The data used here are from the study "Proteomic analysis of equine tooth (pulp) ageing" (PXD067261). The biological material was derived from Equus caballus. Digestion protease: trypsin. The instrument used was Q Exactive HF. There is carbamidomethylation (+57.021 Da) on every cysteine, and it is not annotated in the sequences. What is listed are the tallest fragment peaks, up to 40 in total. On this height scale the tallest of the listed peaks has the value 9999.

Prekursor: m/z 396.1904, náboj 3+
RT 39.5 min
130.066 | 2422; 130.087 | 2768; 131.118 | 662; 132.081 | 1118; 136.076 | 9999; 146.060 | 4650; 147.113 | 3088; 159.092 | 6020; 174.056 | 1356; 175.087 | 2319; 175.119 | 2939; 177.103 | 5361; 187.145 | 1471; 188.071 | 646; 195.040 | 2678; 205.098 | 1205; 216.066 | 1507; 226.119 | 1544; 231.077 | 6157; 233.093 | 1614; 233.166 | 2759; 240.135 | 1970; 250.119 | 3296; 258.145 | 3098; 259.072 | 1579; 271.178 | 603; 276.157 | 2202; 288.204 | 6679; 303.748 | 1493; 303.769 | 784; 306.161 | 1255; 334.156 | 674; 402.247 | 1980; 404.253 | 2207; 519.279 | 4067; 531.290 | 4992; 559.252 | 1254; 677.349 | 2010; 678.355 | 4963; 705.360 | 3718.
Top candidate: NYGFWDKEK 99%
Molecular formula: C56H75N13O16 | Mass error: +3.3 ppm | Bonds covered: 5 of 8 | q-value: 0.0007 | Protein match: Hyaluronan and proteoglycan link protein 1 (HAPLN1, Q28381) | Location: 237-245 | Taxon: Equus caballus | Measured neutral mass: 1185.549 Da | Order not fixed by the main ion series: N1-F4
Fragment assignments:
  130.09 y1-NH3
  136.08 immonium Y
  147.11 y1
  159.09 immonium W
  250.12 a2
  258.15 y2-H2O
  276.16 y2
  404.25 y3
  519.28 y4
  559.25 WDKE internal
  705.36 y5